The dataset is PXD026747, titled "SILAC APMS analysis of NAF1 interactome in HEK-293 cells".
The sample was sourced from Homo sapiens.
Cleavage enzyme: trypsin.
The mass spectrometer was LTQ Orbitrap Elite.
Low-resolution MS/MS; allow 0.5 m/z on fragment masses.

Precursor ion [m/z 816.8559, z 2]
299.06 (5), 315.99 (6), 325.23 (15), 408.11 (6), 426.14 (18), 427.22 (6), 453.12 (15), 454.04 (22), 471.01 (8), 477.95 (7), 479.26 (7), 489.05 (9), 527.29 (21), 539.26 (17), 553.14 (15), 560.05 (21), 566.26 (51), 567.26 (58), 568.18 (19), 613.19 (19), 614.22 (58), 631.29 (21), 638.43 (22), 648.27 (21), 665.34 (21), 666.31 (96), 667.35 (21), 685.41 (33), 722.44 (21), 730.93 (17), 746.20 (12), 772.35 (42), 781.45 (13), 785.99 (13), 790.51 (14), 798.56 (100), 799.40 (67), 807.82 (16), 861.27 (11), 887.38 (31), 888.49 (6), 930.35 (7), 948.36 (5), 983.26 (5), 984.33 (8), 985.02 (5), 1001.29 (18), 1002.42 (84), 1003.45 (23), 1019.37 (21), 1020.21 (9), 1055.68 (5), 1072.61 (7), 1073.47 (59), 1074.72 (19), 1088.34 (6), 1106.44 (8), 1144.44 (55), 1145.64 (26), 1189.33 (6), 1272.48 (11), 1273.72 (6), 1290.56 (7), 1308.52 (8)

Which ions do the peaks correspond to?
  325.23 y3
  408.11 y4-H2O
  426.14 y4
  427.22 y4 13C
  471.01 b5-H2O
  489.05 b5
  527.29 y5
  613.19 b7-H2O
  614.22 y6 or b7-NH3
  631.29 b7
  685.41 y7
  730.93 y15^2+
  746.20 b8
  772.35 y8
  807.82 prec-H2O^2+
  861.27 b9
  887.38 y9
  888.49 y9 13C
  930.35 b10-H2O
  948.36 b10
  984.33 y10-H2O
  1001.29 b11-H2O
  1002.42 y10
  1003.45 y10 13C
  1019.37 b11
  1020.21 b11 13C
  1073.47 y11
  1088.34 b12-H2O
  1106.44 b12
  1144.44 y12
  1189.33 b13-H2O
  1272.48 y13
  1290.56 b14-H2O
  1308.52 b14

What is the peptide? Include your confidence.
GDTSQAADDSASTTGSR[Label:13C(6)]
Assignment confidence: 0.99

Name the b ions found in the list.
b5, b7, b8, b9, b10, b11, b12 and b14.